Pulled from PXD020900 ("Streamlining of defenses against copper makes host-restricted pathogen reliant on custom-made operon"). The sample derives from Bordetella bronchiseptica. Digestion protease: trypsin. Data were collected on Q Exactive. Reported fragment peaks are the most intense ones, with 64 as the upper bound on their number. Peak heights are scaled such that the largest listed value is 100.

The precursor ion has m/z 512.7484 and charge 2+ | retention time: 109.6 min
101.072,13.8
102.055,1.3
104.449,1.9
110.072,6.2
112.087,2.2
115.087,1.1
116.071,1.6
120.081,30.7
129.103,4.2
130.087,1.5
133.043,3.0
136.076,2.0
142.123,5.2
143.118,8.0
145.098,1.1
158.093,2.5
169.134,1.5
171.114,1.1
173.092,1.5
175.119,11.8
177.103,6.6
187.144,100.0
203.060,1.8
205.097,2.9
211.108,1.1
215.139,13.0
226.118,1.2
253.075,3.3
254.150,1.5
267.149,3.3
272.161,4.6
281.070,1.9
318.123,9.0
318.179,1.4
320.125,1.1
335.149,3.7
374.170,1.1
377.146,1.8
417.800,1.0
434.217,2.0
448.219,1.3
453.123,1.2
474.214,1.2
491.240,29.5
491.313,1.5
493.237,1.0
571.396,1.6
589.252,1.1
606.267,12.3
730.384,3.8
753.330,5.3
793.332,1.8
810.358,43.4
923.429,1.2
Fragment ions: [(112.087, "immonium R-NH3"), (120.081, "immonium F"), (133.043, "immonium C(cam)"), (143.118, "LG-CO internal"), (158.093, "y1-NH3"), (171.114, "LG internal"), (175.119, "y1"), (177.103, "GF-CO internal"), (187.144, "a2"), (205.097, "GF internal"), (215.139, "b2"), (254.150, "b3-H2O"), (272.161, "b3"), (318.123, "y2-NH3"), (318.179, "LGF internal"), (320.125, "GFD internal"), (335.149, "y2"), (377.146, "GFDG internal"), (434.217, "y3"), (474.214, "y4-NH3"), (491.240, "y4"), (606.267, "y5"), (753.330, "y6"), (793.332, "y7-NH3"), (810.358, "y7")]
Best candidate: TLGFDGVC[Carbamidomethyl]R
Estimated probability: 0.99
Elemental formula: C43H69N13O14S; Theoretical neutral mass: 1023.4808 Da; Error: +1.4 ppm; Explained intensity: 81%; Bond coverage: 7 of 8; Taxon: Bordetella bronchiseptica